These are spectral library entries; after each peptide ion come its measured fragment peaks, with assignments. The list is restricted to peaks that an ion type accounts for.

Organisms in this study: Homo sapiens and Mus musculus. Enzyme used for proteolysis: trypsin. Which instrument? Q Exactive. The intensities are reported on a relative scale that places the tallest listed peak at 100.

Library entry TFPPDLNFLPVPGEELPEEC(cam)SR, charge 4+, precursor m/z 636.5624
175.121 5 y1
197.128 7 int(PV)
221.127 32 a2
249.126 9 b2
284.123 24 int(PGE)
310.138 8 int(PPD)
389.162 40 y6++
413.165 44 int(PGEE)
423.224 6 int(PPDL)
526.249 17 int(PGEEL)
537.264 14 int(PPDLN)
551.222 15 y4
609.286 7 int(PVPGEE)
651.783 39 y11++
680.264 16 y5
684.335 29 int(PPDLNF)
767.373 6 b7-H2O
777.317 100 y6
785.380 15 b7
890.402 12 y7
914.440 5 b8-H2O
932.448 12 b8
1019.441 5 y8
1205.507 9 y10
1302.560 21 y11
Reliability: fairly confident

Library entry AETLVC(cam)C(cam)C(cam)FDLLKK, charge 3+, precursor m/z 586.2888
129.102 63 y1-H2O
130.086 16 y1-NH3
133.043 26 Imm-C(cam)
147.112 33 y1
173.092 100 a2
187.143 68 int(TL-CO)
201.086 72 b2
215.138 57 int(TL)
260.106 13 int(VC(cam))
275.207 27 y2
302.133 16 b3
501.375 16 y4
616.406 16 y5
622.283 58 y9++
671.816 46 y10++
763.467 14 y6
778.885 18 y12++
779.385 19 y12++ M+1
923.503 22 y7
1083.532 31 y8
1243.557 36 y9
1342.632 19 y10
Reliability: confident